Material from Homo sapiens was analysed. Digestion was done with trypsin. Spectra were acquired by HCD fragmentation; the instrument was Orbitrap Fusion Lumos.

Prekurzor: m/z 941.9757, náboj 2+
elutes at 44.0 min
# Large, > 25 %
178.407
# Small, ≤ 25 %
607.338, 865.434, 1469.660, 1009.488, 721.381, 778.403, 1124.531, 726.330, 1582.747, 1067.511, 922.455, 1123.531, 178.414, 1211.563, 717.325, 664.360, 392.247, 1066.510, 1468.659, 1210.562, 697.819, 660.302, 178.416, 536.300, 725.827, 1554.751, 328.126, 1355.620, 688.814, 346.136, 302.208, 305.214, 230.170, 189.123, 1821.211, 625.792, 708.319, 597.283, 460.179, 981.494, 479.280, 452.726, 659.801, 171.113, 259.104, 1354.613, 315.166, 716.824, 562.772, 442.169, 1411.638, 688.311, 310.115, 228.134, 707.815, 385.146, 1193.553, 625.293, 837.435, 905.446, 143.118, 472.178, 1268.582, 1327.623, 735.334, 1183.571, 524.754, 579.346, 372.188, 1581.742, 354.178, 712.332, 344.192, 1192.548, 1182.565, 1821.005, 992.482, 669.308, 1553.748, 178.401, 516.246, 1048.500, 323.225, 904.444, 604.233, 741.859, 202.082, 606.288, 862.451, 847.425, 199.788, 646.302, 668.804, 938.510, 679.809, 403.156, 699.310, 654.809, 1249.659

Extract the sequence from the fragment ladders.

With m/z 941.9757 and charge 2+, the precursor has a neutral mass of 1881.937 Da.

b series, read from the N-terminus, beginning at a proton (1.007):
b1 392.247: +391.240 = S with the terminal +304.21
b2 479.280: +87.033 = S
b3 536.300: +57.020 = G
b4 607.338: +71.038 = A
b5 664.360: +57.022 = G
b6 721.381: +57.021 = G
b7 778.403: +57.022 = G
b8 865.434: +87.031 = S
b9 922.455: +57.021 = G
b10 1009.488: +87.033 = S
b11 1066.510: +57.022 = G
b12 1123.531: +57.021 = G
b13 1210.562: +87.031 = S
b15 1354.613: +144.051 = a gap consistent with G + S
b16 1411.638: +57.025 = G
b17 1468.659: +57.021 = G
b18 1581.742: +113.083 = L/I
From the last b ion to the whole peptide (MH+, less water): 283.19 = a gap, not read here

Putting the steps together: [+304.2071]-SSGAGGGSGSGGS[gap 144.051]GGL[gap 283.19]. This is not a full sequence. Each L may be isoleucine.

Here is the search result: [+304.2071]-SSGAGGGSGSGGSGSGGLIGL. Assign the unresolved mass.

GS weighs 144.053, for the gap of 144.051.
IGL weighs 283.190, for the gap of 283.19.
The whole peptide comes to 1881.935 Da, against 1881.937 measured.

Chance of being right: 99%
Annotation:
189.123 y2
302.208 y3
392.247 b1
479.280 b2
536.300 b3
607.338 b4
664.360 b5
721.381 b6
778.403 b7
865.434 b8
922.455 b9
1009.488 b10
1066.510 b11
1123.531 b12
1210.562 b13
1354.613 b15
1411.638 b16
1468.659 b17
1581.742 b18
171.113 y2-H2O
847.425 b8-H2O
904.444 b9-H2O
1048.500 b11-H2O
1192.548 b13-H2O
579.346 a4
837.435 a8
981.494 a10
1182.565 a13
1553.748 a18
202.082 int. GGS
228.134 int. GGL
259.104 int. GGGS
315.166 int. SGGL
305.214 cleaved tag
1067.511 b11 iso1
1124.531 b12 iso1
1183.571 a13 iso1
1193.553 b13-H2O iso1
1211.563 b13 iso1
1355.620 b15 iso1
1469.660 b17 iso1